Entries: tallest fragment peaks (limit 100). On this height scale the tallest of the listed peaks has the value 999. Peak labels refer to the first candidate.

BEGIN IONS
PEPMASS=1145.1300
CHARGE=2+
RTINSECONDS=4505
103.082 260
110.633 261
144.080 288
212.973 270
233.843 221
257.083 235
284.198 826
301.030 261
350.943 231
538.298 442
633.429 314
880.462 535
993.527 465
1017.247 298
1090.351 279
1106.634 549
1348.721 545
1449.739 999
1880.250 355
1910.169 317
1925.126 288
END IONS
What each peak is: 538.298: y(4) | 880.462: y(7) | 993.527: y(8) | 1106.634: y(9) | 1348.721: y(11) | 284.198: b(3)
Ranking:
#1 GIILTDNLTNQLIENVSIYR	0.90
Mods: none; Theoretical neutral mass: 2288.2376 Da; Mass error: +3.4 ppm; Explained intensity: 41%; Neutral mass: 2288.245 Da; Order not fixed by the main ion series: G1-I3, L4-T9, N10-Q11, E14-V16, S17-R20

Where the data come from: The analysed material came from Homo sapiens. Sample details: run type: fraction series; material: kidney cortex biopsy, pooled; fraction: gel slice 16. Proteolysis was carried out with trypsin. Instrument = Q Exactive HF.